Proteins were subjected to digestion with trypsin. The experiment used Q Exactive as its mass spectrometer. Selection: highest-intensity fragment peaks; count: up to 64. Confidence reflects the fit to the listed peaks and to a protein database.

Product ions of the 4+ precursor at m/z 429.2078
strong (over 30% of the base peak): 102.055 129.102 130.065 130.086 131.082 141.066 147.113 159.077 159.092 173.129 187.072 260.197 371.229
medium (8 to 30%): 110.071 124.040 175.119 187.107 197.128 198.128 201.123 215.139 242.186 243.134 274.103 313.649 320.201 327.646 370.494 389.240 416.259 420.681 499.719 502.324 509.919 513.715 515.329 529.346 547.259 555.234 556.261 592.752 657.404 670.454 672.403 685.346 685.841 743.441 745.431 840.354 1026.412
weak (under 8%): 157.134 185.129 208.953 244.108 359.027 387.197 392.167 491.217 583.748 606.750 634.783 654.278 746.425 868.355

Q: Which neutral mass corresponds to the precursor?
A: Taking the proton mass 1.00728 off the m/z and then multiplying by 4 gives 1712.802 Da.

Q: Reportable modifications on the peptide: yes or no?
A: Modifications to report: none.

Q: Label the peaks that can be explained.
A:
y1 +K	147.113
y2 +L	260.197
y3 +E	389.240
y4 +I	502.324
y6 +GW	745.431
y11++	685.346
y13+++ +SA	509.919
b2 +GE	187.072
b3 +S	274.103
b8	840.354
b8++	420.681
b10 +EG	1026.412
b10++	513.715
b11++ +W	606.750
y1-H2O	129.102
y1-NH3	130.086
y2-H2O	242.186
y3-H2O	371.229
b12-H2O++	654.278
a2	159.077
int. IE-CO	215.139
int. IE	243.134
int. GW	244.108
imm(E)	102.055
imm(H)	110.071
imm(W)	159.092

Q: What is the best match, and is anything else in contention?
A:
1. GESADKDHEGWIELK (secure)

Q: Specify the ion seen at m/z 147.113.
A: m/z 147.113: y1, the last residue (K), charge 1+.

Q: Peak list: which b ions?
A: b2, b3, b8, b10 and b11.